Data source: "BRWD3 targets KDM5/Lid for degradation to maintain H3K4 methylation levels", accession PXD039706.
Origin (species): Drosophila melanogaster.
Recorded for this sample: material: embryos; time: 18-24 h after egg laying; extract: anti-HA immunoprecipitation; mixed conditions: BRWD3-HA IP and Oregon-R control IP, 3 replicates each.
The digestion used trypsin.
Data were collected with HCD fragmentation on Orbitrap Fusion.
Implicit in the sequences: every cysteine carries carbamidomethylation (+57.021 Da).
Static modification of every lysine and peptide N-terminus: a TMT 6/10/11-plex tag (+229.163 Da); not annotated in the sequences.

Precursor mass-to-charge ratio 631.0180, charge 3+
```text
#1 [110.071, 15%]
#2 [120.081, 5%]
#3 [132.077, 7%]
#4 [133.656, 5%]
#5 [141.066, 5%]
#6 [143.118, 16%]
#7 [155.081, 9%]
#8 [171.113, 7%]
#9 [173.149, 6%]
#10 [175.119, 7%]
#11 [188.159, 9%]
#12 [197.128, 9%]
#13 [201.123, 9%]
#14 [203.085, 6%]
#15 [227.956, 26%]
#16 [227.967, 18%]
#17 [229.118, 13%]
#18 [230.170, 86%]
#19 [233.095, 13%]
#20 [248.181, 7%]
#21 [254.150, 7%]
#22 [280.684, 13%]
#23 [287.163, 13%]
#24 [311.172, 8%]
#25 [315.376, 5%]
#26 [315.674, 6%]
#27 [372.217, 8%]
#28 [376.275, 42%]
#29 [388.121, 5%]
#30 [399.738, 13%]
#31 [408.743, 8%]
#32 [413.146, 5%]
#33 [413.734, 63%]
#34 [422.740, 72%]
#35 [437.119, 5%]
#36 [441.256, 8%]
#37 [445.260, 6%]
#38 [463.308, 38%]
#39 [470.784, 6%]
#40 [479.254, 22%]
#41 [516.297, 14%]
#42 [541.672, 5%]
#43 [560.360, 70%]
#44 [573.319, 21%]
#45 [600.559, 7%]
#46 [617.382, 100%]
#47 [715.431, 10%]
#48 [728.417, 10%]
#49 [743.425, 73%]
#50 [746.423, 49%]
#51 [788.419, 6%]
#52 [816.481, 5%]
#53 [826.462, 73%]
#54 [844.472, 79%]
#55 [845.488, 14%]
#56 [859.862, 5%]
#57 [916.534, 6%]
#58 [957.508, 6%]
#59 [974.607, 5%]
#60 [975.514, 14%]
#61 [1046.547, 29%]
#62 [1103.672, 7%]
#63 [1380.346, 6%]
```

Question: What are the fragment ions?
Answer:
- 143.118: GL-CO internal
- 155.081: GP internal
- 171.113: GL internal
- 201.123: VE-CO internal
- 203.085: MA internal
- 229.118: VE internal
- 230.170: cleaved tag
- 233.095: TM internal
- 280.684: y3++
- 376.275: y1
- 445.260: b3
- 463.308: y2
- 516.297: b4
- 560.360: y3
- 573.319: b5
- 617.382: y4
- 715.431: a7
- 728.417: y5-H2O
- 743.425: b7
- 746.423: y5
- 816.481: a8
- 826.462: b8-H2O
- 844.472: b8
- 845.488: y6
- 916.534: y7
- 957.508: b9-H2O
- 975.514: b9
- 1046.547: b10

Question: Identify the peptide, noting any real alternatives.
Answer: GASAGGLTMAVEGPSK, high

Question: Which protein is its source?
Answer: Filamin-A (cher, Q9VEN1), residues 1455 to 1470; number of other genes with the same peptide: 2.

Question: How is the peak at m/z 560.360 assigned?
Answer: The peak at m/z 560.360 is assigned to y3, which represents the last 3 residues (PSK), charge 1+.